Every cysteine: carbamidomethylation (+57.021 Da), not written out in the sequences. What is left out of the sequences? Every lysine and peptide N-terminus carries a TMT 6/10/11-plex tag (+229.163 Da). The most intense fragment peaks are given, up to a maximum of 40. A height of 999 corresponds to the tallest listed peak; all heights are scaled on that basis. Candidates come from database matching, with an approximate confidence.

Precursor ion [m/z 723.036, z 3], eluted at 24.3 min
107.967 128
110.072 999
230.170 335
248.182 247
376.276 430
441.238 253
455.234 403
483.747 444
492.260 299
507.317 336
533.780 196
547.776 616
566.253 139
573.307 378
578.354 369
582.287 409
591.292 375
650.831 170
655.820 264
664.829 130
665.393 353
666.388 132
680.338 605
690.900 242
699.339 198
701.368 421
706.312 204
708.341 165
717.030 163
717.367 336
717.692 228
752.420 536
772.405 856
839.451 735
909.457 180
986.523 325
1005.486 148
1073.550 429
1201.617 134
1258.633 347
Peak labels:
immonium H	110.07
intact tag	230.17
y1	376.28
b6++	455.23
b7++	483.75
y2	507.32
b8++	547.78
b3	573.31
y3	578.35
b9-H2O++	582.29
b9++	591.29
b10-H2O++	655.82
b10++	664.83
y4	665.39
b11-H2O++	699.34
b4	701.37
b11++	708.34
prec-H2O+++	717.03
prec-H2O+++ isotope	717.37
y5	752.42
b5	772.41
y6	839.45
b6	909.46
y7	986.52
y8	1073.55
y9	1201.62
y10	1258.63
Interpretation: EVDQAHGQSFSSSAMK (0.99)
Monoisotopic mass: 2166.0781 Da
Explained intensity: 78%
Species: Rattus norvegicus
Stretches of unproven order: E1-D3

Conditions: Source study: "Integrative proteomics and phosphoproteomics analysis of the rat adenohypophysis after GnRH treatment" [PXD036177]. The sample was obtained from Rattus norvegicus. Sample conditions: material: adenohypophysis; multiplexed conditions: negative control and GnRH (gonadorelin) treated. Protease used: trypsin. Acquired on Q Exactive HF with HCD.